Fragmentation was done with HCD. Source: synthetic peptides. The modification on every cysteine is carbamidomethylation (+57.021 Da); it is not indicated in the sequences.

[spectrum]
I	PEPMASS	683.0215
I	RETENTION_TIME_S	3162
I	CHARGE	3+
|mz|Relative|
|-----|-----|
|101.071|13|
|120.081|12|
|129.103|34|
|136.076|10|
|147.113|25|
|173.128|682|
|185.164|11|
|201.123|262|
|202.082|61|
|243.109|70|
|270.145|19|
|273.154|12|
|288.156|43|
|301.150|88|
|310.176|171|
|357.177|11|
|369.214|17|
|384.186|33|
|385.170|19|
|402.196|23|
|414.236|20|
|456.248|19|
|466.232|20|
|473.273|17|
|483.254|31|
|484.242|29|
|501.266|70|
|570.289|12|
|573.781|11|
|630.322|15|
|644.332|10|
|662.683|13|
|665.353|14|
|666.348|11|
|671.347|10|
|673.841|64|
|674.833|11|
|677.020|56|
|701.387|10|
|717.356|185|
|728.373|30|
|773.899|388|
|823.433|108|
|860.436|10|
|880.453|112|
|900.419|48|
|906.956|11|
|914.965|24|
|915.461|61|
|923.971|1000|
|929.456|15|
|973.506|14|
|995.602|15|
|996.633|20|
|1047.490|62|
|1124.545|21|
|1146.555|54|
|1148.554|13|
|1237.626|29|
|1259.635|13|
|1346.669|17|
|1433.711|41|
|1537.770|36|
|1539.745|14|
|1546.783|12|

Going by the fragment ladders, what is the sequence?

The precursor is at m/z 683.0215, its charge is 3+, and its neutral mass is 2046.043 Da.

y ions, from the C-terminus, starting at water plus a proton (19.018):
y1 147.113: +128.095 = K
y2 310.176: +163.063 = Y
y? 728.373: +418.197 = a gap (residues unknown)
y? 900.419: +172.046 = possibly D + G
y? 1047.490: +147.071 = F
y? 1146.555: +99.065 = V
y? 1259.635: +113.080 = L/I
y? 1346.669: +87.034 = S
y? 1433.711: +87.042 = S
y? 1546.783: +113.072 = L/I
From the final y ion to the whole peptide (MH+): 500.27 = a gap (residues unknown)

Here is the b series, read from the N-terminus and starting from a proton (1.007):
b2 201.123: +200.116 = possibly L/I + S, or T + V
b3 288.156: +87.033 = S
b4 402.196: +114.040 = N
b5 501.266: +99.070 = V
b7 701.387: +200.121 = possibly L/I + S, or T + V

From these steps alone: [200.116 Da]SNVLSSLVF[172.046 Da][418.197 Da]YK. Leu and Ile weigh the same, so both are written L.

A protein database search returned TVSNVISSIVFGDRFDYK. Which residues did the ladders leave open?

The gap of 200.116 is TV, calculated 200.116.
The gap of 172.046 is GD, calculated 172.048.
The gap of 418.197 is RFD, calculated 418.196.
Whole peptide: calculated 2046.042 Da, measured 2046.043.

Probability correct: 99%
Annotated peaks: 120.081 is immonium F, 129.103 is y1-H2O, 136.076 is immonium Y, 147.113 is y1, 173.128 is a2, 201.123 is b2, 202.082 is SN internal, 270.145 is b3-H2O, 288.156 is b3, 301.150 is VSN internal, 310.176 is y2, 384.186 is b4-H2O, 385.170 is b4-NH3, 402.196 is b4, 414.236 is SNVI internal, 473.273 is a5, 483.254 is b5-H2O, 484.242 is b5-NH3, 501.266 is b5, 573.781 is y9²⁺, 630.322 is y10²⁺, 673.841 is y11²⁺, 677.020 is p-H2O³⁺, 701.387 is b7, 717.356 is y12²⁺, 728.373 is y5, 773.899 is y13²⁺, 823.433 is y14²⁺, 860.436 is b16-H2O²⁺, 880.453 is y15²⁺, 900.419 is y7, 914.965 is y16-H2O²⁺, 915.461 is y16-NH3²⁺, 923.971 is y16²⁺, 973.506 is y17²⁺, 1047.490 is y8, 1146.555 is y9, 1259.635 is y10, 1346.669 is y11, 1433.711 is y12, 1546.783 is y13